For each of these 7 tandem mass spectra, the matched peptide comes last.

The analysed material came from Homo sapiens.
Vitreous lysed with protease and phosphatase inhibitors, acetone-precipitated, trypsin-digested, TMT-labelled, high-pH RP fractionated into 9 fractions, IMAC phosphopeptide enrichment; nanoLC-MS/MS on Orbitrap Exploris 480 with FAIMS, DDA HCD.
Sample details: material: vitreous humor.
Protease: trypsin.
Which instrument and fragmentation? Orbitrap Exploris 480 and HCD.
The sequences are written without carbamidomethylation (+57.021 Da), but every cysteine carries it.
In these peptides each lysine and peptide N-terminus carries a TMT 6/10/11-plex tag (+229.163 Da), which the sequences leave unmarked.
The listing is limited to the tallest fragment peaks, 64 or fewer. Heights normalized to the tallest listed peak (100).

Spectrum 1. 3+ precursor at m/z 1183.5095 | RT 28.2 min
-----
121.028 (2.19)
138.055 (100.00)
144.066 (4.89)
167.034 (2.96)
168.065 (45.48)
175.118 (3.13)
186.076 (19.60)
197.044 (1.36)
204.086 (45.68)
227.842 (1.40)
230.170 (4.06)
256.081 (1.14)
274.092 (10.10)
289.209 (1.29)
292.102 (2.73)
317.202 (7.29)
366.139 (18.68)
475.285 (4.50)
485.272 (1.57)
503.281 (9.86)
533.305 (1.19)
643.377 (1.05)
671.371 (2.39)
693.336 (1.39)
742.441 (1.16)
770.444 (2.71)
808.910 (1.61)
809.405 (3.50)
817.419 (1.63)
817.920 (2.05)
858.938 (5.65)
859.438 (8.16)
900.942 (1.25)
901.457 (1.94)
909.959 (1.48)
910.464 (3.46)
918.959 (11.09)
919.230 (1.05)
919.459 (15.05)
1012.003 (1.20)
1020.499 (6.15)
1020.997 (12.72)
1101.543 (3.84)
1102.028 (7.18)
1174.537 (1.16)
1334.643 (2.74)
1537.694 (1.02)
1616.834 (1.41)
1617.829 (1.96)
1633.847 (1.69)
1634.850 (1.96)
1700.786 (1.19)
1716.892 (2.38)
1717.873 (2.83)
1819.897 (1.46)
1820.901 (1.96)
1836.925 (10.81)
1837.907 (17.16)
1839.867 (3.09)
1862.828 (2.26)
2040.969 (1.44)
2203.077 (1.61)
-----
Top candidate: SWPAVGN(+1913.68)CSSALR with an M+1 precursor - 90%
Chemical formula: C140[13C]4H232N25[15N]O74S
Monoisotopic mass: 3546.5015 Da
Precursor neutral mass: 3547.507 Da (M+1 peak)
Matched peaks: {"138.06": "HexNAc fragment", "144.07": "HexNAc fragment", "168.07": "HexNAc-2H2O", "175.12": "y1", "186.08": "HexNAc-H2O", "204.09": "HexNAc", "230.17": "intact tag", "274.09": "NeuAc-H2O", "289.21": "a1", "292.10": "NeuAc", "317.20": "b1", "366.14": "HexHexNAc", "475.29": "a2", "485.27": "b2-H2O", "503.28": "b2", "533.31": "y5", "643.38": "a4", "671.37": "b4", "693.34": "y6", "742.44": "a5", "770.44": "b5", "817.42": "Y0^2", "817.92": "Y0^2 M+1", "918.96": "Y1^2", "919.46": "Y1^2 M+1", "1020.50": "Y2^2", "1021.00": "Y2^2 M+1", "1101.54": "b8", "1633.85": "Y0", "1634.85": "Y0 M+1", "1836.93": "Y1"}

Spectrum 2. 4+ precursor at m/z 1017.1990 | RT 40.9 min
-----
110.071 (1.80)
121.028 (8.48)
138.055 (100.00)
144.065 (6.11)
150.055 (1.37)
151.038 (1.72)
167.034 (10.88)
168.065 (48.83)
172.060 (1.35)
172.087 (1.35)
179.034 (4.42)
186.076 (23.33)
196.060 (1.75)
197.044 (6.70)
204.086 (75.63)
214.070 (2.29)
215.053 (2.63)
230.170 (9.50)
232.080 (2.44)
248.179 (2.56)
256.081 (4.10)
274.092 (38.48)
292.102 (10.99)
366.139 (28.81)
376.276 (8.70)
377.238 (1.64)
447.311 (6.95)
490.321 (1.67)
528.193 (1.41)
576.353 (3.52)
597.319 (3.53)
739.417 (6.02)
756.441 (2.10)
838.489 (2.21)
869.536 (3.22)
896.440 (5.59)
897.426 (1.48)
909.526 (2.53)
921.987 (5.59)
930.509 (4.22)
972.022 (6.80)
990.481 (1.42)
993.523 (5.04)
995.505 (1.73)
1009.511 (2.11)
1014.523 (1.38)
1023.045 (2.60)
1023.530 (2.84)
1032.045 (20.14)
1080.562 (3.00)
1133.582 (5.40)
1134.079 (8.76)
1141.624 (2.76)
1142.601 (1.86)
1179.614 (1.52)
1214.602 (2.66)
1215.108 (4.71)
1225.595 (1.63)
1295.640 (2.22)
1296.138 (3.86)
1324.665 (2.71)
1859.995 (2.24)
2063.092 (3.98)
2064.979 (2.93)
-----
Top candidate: FLN(+2204.77)DTMAVYEAK with an M+1 precursor - 90%
Chemical formula: C163[13C]8H272N22[15N]2O85S
Monoisotopic mass: 4063.7629 Da
Precursor neutral mass: 4064.767 Da (M+1 peak)
Matched peaks: {"138.06": "HexNAc fragment", "144.07": "HexNAc fragment", "168.07": "HexNAc-2H2O", "186.08": "HexNAc-H2O", "204.09": "HexNAc", "230.17": "intact tag", "274.09": "NeuAc-H2O", "292.10": "NeuAc", "366.14": "HexHexNAc", "376.28": "y1", "377.24": "b1", "447.31": "y2", "490.32": "b2", "528.19": "Hex2HexNAc", "576.35": "y3", "739.42": "y4", "838.49": "y5", "909.53": "y6", "930.51": "Y0^2", "1023.53": "y7-NH3", "1032.05": "Y1^2", "1133.58": "Y2^2", "1134.08": "Y2^2 M+1", "1214.60": "Y3^2", "1215.11": "Y3^2 M+1", "1295.64": "Y4^2", "1296.14": "Y4^2 M+1", "1860.00": "Y0", "2063.09": "Y1"}

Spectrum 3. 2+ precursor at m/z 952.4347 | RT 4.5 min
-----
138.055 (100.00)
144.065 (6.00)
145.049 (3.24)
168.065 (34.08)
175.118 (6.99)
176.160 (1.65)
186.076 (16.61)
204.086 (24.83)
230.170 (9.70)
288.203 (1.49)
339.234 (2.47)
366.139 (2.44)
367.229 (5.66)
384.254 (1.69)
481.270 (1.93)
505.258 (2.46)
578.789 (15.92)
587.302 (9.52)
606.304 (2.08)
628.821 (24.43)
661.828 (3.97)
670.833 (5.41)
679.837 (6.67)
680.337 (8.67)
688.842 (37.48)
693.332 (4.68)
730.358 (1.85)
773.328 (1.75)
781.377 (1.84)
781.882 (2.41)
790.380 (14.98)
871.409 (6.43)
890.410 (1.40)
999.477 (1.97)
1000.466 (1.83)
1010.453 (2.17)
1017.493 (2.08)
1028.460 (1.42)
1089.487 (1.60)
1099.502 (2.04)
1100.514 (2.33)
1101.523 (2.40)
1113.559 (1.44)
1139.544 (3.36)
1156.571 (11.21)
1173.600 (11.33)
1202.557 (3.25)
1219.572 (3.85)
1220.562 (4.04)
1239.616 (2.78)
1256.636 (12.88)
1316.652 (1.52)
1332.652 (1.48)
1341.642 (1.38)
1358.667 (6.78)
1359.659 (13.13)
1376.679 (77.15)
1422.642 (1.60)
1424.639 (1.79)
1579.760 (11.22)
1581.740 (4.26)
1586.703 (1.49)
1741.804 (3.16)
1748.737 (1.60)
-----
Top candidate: HN(+730.26)STGCLR - 90%
Chemical formula: C72[13C]4H127N18[15N]O35S
Monoisotopic mass: 1902.8567 Da
Precursor neutral mass: 1902.855 Da
Matched peaks: {"138.06": "HexNAc fragment", "144.07": "HexNAc fragment", "168.07": "HexNAc-2H2O", "175.12": "y1", "186.08": "HexNAc-H2O", "204.09": "HexNAc", "230.17": "intact tag", "288.20": "y2", "339.23": "a1", "366.14": "HexHexNAc", "367.23": "b1", "481.27": "b2", "505.26": "y4", "587.30": "Y0^2", "606.30": "y5", "688.84": "Y1^2", "693.33": "y6", "790.38": "Y2^2", "871.41": "Y3^2", "999.48": "b7", "1173.60": "Y0", "1376.68": "Y1", "1579.76": "Y2", "1741.80": "Y3"}

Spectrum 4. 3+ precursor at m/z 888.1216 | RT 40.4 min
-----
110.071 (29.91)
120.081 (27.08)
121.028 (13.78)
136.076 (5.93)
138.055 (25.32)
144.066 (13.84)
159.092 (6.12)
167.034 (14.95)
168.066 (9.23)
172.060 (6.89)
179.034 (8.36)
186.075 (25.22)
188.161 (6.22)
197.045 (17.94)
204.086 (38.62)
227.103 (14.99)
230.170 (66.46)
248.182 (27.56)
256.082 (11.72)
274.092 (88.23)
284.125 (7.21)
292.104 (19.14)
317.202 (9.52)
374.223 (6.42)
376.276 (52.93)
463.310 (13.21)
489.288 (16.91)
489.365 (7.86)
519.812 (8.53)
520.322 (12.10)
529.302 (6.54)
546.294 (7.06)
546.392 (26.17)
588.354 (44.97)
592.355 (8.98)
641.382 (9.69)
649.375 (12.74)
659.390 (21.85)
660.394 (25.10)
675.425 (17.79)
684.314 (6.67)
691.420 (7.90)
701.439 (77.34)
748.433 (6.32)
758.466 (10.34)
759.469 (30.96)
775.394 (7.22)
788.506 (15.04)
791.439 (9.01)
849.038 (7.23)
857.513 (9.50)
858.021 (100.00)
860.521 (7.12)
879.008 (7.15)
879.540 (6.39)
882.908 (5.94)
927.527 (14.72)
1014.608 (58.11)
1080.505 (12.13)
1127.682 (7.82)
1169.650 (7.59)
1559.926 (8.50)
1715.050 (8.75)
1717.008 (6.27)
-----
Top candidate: SATVIPEIEGIK and O-linked sugar of composition HexNAc1Hex1NeuAc2 (+947.323 Da), position not fixed by the fragments - 90%
Precursor neutral mass: 2661.343 Da
Matched peaks: {"138.06": "HexNAc fragment", "144.07": "HexNAc fragment", "168.07": "HexNAc-2H2O", "186.08": "HexNAc-H2O", "204.09": "HexNAc", "227.10": "int. PE", "230.17": "intact tag", "274.09": "NeuAc-H2O", "292.10": "NeuAc", "317.20": "b1", "376.28": "y1", "489.29": "b3", "489.37": "y2", "546.39": "y3", "588.35": "b4", "675.43": "y4", "691.42": "y11-NH3^2", "701.44": "b5", "788.51": "y5", "858.02": "Y0^2", "927.53": "b7", "1014.61": "y7", "1127.68": "y8", "1169.65": "b9", "1715.05": "Y0"}

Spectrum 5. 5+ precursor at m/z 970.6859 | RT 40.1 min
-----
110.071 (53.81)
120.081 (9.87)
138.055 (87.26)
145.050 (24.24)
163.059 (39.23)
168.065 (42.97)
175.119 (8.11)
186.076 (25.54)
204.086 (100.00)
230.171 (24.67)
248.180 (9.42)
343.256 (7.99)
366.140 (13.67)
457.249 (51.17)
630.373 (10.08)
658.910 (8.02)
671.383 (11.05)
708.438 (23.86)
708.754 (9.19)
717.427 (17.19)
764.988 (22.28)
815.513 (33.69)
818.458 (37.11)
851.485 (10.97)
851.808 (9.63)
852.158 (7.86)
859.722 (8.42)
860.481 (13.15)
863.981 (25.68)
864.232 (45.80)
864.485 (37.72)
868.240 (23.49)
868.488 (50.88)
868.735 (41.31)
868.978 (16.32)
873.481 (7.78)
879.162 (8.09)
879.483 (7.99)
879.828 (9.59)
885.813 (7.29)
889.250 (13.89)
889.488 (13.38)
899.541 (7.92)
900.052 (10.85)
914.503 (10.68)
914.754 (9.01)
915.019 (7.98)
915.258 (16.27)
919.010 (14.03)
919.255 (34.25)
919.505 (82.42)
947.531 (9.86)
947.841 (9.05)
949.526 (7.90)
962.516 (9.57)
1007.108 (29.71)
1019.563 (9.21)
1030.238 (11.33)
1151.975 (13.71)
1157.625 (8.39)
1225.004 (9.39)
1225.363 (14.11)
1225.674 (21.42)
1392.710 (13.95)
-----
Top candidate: LVLSSEKTVLTPATNHMGN(+1378.48)VTFTIPANR with an M+1 precursor - 90%
Chemical formula: C200[13C]8H345N41[15N]2O85S
Monoisotopic mass: 4847.3925 Da
Precursor neutral mass: 4848.393 Da (M+1 peak)
Matched peaks: {"110.07": "imm H", "120.08": "imm F", "138.06": "HexNAc fragment", "168.07": "HexNAc-2H2O", "175.12": "y1", "186.08": "HexNAc-H2O", "204.09": "HexNAc", "230.17": "intact tag", "343.26": "b1", "366.14": "HexHexNAc", "457.25": "y4", "658.91": "b8^2", "671.38": "y6", "708.44": "b9^2", "717.43": "b16^3", "764.99": "b10^2", "815.51": "b11^2", "818.46": "y7", "868.24": "Y0^4", "868.49": "Y0^4 M+1", "868.74": "Y0^4 M+2", "868.98": "Y0^4 M+3", "899.54": "b13^2", "914.50": "y23^3", "919.01": "Y1^4", "919.26": "Y1^4 M+1", "919.51": "y8", "1007.11": "b15^2", "1225.00": "Y1^3"}

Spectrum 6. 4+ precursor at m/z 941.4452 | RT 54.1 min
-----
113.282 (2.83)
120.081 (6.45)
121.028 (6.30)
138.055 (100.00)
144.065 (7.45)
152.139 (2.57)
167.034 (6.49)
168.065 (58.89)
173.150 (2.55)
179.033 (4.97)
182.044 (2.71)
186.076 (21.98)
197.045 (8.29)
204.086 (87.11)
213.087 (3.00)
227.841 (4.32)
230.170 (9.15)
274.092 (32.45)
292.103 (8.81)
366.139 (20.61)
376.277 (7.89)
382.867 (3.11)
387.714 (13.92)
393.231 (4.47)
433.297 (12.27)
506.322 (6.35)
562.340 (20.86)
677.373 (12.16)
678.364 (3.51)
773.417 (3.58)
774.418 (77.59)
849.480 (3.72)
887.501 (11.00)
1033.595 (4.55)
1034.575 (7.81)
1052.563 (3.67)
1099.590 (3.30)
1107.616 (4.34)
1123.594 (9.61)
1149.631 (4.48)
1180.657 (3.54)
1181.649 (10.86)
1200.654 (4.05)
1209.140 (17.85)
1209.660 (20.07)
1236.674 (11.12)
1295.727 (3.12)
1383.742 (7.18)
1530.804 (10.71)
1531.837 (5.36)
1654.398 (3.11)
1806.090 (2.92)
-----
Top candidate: YLGN(+1548.54)ATAIFFLPDEGK - 90%
Chemical formula: C158[13C]8H258N24[15N]2O71
Monoisotopic mass: 3761.7586 Da
Precursor neutral mass: 3761.752 Da
Matched peaks: {"120.08": "imm F", "138.06": "HexNAc fragment", "144.07": "HexNAc fragment", "168.07": "HexNAc-2H2O", "186.08": "HexNAc-H2O", "204.09": "HexNAc", "213.09": "int. PD", "230.17": "intact tag", "274.09": "NeuAc-H2O", "292.10": "NeuAc", "366.14": "HexHexNAc", "376.28": "y1", "387.71": "y5^2", "393.23": "b1", "433.30": "y2", "506.32": "b2", "562.34": "y3", "677.37": "b4", "774.42": "y5", "849.48": "b6", "887.50": "y6", "1033.60": "b8", "1034.58": "y7", "1107.62": "Y0^2", "1180.66": "b9", "1181.65": "y8", "1209.14": "Y1^2"}

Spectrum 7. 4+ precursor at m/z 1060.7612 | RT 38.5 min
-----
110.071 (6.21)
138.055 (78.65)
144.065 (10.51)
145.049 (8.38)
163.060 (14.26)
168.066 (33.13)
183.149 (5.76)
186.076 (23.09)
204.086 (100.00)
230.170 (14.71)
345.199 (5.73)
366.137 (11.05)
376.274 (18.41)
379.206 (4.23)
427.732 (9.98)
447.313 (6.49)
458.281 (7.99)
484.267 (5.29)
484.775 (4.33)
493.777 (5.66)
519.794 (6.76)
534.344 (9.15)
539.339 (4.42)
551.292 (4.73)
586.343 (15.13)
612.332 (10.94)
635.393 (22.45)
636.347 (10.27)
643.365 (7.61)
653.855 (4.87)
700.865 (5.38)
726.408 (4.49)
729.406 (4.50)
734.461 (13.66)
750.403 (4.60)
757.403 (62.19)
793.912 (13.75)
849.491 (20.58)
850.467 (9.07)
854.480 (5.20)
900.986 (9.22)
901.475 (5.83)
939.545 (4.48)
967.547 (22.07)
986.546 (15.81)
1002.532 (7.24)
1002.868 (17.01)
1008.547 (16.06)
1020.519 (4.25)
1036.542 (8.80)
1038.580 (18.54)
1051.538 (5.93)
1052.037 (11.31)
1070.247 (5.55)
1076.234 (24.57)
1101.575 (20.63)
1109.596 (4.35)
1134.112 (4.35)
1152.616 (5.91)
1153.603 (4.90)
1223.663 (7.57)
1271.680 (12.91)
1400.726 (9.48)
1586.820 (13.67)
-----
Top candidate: DLQGNPIAN(+1216.42)ATISVEGIDHDVTSAK - 90%
Chemical formula: C170[13C]8H293N35[15N]2O80
Monoisotopic mass: 4239.0206 Da
Precursor neutral mass: 4239.016 Da
Matched peaks: {"110.07": "imm H", "138.06": "HexNAc fragment", "144.07": "HexNAc fragment", "168.07": "HexNAc-2H2O", "186.08": "HexNAc-H2O", "204.09": "HexNAc", "230.17": "intact tag", "345.20": "b1", "366.14": "HexHexNAc", "376.27": "y1", "447.31": "y2", "458.28": "b2", "484.78": "y7-H2O^2", "493.78": "y7^2", "534.34": "y3", "551.29": "y8^2", "586.34": "b3", "635.39": "y4", "636.35": "y10^2", "643.37": "b4", "700.87": "y11^2", "729.41": "a5", "734.46": "y5", "750.40": "y12^2", "757.40": "b5", "793.91": "y13^2", "849.49": "y6", "850.47": "y14^2", "900.99": "y15^2", "939.55": "a7", "967.55": "b7", "986.55": "y7", "1008.55": "Y0^3", "1020.52": "y18-NH3^2", "1038.58": "b8", "1076.23": "Y1^3", "1101.58": "y8", "1134.11": "y20^2", "1152.62": "b9", "1223.66": "b10", "1271.68": "y10", "1400.73": "y11", "1586.82": "y13"}